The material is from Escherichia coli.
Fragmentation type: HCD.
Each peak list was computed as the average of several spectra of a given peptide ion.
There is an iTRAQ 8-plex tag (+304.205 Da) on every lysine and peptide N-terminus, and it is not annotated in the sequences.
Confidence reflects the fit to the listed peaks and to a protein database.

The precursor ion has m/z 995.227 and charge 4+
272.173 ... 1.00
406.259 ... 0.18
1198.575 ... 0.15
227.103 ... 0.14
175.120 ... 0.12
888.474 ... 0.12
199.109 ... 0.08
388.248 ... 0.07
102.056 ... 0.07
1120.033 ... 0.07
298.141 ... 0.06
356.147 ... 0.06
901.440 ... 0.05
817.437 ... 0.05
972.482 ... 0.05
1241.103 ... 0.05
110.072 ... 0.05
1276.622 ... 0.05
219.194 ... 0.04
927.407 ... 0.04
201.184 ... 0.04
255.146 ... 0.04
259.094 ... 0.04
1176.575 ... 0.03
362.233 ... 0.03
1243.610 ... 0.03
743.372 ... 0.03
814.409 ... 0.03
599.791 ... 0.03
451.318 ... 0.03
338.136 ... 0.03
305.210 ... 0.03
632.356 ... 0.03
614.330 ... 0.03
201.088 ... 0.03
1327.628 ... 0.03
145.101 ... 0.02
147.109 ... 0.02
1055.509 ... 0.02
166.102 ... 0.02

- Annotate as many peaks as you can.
  175.120 [y(1) +R]; 272.173 [y(2) +P]; 614.330 [y(5) +QVD]; 743.372 [y(6) +E]; 814.409 [y(7) +A]; 901.440 [y(8) +S]; 972.482 [y(9) +A]; 1198.575 [y(11) +PE]; 599.791 [y(11)^2]; 1327.628 [y(12) +E]; 406.259 [b(1) +T]; 632.356 [b(3) +PE]; 817.437 [b(5) +GQ]; 888.474 [b(6) +A]; 1243.610 [b(9) +PEE]; 1055.509 [b(16)^2]; 1120.033 [b(17)^2 +E]; 1176.575 [b(18)^2 +I]; 1241.103 [b(19)^2 +E]; 1276.622 [b(20)^2 +A]; 255.146 [y(2)-17]; 199.109 [internal PE-28]; 201.088 [internal EA]; 227.103 [internal PE]; 259.094 [internal EE]; 298.141 [internal APE]; 338.136 [internal PEE-18]; 356.147 [internal PEE]; 102.056 [E immonium]; 110.072 [H immonium]; 305.210 [cleaved tag]

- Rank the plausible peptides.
  TPEGQAPEEIIMDQHEEIEAVEPEASAEQVDPR - 0.99

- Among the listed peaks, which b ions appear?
  b1, b3, b5, b6, b9, b16, b17, b18, b19 and b20.

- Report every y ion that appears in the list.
  y1, y2, y5, y6, y7, y8, y9, y11 and y12.

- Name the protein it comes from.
  Protein GrpE (grpE, P09372), residues 8 to 40.

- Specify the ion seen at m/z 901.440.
  The peak at m/z 901.440 belongs to y(8), i.e. the last 8 residues (SAEQVDPR), charge 1+.